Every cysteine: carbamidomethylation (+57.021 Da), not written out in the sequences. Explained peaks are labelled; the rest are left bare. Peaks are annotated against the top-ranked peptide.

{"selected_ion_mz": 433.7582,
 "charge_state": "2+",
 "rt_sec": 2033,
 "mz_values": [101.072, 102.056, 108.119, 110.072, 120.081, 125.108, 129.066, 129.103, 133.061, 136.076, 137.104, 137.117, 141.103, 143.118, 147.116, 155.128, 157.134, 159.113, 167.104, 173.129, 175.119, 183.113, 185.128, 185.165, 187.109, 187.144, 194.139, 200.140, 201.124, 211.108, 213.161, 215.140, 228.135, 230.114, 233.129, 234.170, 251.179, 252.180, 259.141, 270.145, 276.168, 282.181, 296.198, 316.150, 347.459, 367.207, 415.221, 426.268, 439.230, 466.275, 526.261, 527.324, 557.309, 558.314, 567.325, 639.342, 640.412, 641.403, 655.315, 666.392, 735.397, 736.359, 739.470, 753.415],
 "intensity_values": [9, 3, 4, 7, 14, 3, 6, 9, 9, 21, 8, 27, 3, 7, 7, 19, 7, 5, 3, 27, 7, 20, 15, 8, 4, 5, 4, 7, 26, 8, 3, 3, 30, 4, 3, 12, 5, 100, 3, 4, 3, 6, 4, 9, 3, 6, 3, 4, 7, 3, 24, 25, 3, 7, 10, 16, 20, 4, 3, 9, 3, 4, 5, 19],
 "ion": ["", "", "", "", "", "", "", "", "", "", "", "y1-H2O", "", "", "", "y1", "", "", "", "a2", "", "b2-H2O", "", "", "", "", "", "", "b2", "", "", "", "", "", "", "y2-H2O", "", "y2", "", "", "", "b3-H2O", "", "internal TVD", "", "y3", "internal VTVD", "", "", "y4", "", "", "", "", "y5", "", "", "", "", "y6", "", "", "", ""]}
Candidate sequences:
1. LSVTVDPK(+8) (0.99)
Modified residues: a heavy SILAC label on K8 | Calculated mass: 865.5000 Da | Mass error: +2.1 ppm | Backbone bonds with an ion: 6 of 7 | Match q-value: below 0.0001 | Protein: Vigilin (HDLBP, Q00341) | Location: 1055-1062

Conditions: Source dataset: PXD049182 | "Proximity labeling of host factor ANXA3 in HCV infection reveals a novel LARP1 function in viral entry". Digested with trypsin. Instrument: Q Exactive; fragmentation: HCD.